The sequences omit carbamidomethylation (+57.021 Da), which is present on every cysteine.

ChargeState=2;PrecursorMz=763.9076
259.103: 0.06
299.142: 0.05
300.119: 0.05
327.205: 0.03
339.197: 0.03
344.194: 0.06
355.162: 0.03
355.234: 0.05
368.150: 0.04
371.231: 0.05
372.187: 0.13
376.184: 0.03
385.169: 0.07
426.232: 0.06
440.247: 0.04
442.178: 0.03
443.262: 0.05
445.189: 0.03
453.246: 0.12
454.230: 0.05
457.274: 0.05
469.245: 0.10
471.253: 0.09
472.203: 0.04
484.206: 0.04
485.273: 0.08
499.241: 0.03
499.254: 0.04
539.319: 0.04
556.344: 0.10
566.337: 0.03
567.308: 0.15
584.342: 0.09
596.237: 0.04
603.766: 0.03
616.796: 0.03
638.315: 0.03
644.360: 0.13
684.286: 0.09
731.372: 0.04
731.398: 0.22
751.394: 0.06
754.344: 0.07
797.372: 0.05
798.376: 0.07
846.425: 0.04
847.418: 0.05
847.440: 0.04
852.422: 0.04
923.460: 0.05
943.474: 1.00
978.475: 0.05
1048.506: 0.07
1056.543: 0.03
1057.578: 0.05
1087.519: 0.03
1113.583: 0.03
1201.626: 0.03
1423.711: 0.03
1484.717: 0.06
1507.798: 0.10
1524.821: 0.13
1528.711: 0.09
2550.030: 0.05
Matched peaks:
- 644.360: y6
- 731.398: y7 +S
- 846.425: y8 +D
- 943.474: y9 +P
- 1056.543: y10 +I
- 1113.583: y11 +G
- 327.205: b3 +LVN
- 471.253: b5 +SG
- 584.342: b6 +I
- 453.246: b5-18
- 454.230: b5-17
- 566.337: b6-18
- 567.308: b6-17
- 443.262: a5
- 556.344: a6
- 259.103: int(NSG)
- 300.119: int(PDS)
- 372.187: int(NSGI)
- 484.206: int(PDSPS)
First choice: LVNSGIPDSPSEAIK
Estimated probability: 99%
Theoretical neutral mass: 1525.7988 Da | Precursor mass error: +1.2 ppm | Intensity explained: 51% | Bonds covered: 7 of 14 | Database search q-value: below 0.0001 | Protein match: Putative ERAD-associated E3 ubiquitin-protein ligase component (SPBC28F2.08c, Q9USV0) | Organism: Schizosaccharomyces pombe | Stretches of unproven order: L1-N3, P10-K15

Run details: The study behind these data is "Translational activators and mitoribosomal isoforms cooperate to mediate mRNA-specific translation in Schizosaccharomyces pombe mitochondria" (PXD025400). Source organism: Schizosaccharomyces pombe 927. Sample conditions: material: mitochondria; extract: anti-cMyc immunoprecipitate. Proteins were proteolysed with trypsin. Analysis was carried out on timsTOF Pro.